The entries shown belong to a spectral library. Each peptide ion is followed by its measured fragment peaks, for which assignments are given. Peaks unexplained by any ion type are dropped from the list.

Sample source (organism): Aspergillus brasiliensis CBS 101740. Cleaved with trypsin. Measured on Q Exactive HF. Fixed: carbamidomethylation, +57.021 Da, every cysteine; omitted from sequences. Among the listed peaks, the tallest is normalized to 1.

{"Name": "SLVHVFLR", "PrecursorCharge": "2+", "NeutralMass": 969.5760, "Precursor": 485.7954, "mass_to_charge": [72.081,86.097,110.071,120.081,173.128,175.118,201.123,209.139,237.134,336.201,385.737,534.338,671.394], "rel_int": [0.35,1.00,0.28,0.36,0.52,0.35,0.28,0.17,0.18,0.42,0.15,0.26,0.27], "assignment": ["immonium V","immonium L/I","immonium H","immonium F","a2+","y1+","b2+","internal VH-CO","internal VH","y5++","y6++","y4+","y5+"]}
Confidence in the match: 95%

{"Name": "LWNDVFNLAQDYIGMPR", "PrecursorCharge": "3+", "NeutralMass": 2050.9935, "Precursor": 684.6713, "mass_to_charge": [175.118,255.146,262.118,272.172,300.168,403.211,460.231,573.313,628.310,736.377,851.400,979.463], "rel_int": [0.27,0.22,0.21,0.39,0.22,0.15,1.00,0.44,0.41,0.61,0.67,0.54], "assignment": ["y1+","y2-NH3+","internal FN","y2+","b2+","y3+","y4+","y5+","b5+","y6+","y7+","y8+"]}
Confidence in the match: 99%

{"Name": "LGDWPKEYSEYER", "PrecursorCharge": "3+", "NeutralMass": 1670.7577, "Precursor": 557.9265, "mass_to_charge": [136.076,143.118,159.091,171.112,175.118,226.155,286.139,355.195,467.223,552.252,596.263,600.778,683.299,693.817,779.844,780.343,846.357,975.400,1103.496,1200.553], "rel_int": [0.72,0.16,0.88,0.27,0.56,0.58,0.25,0.16,0.31,0.21,0.20,1.00,0.54,0.22,0.27,0.46,0.50,0.77,0.41,0.48], "assignment": ["immonium Y","a2+","immonium W","b2+","y1+","internal PK","b3+","internal PKE","y3+","y8++","y4+","y9++","y5+","y10++","y12++","y12++ 13C","y6+","y7+","y8+","y9+"]}
Confidence in the match: 99%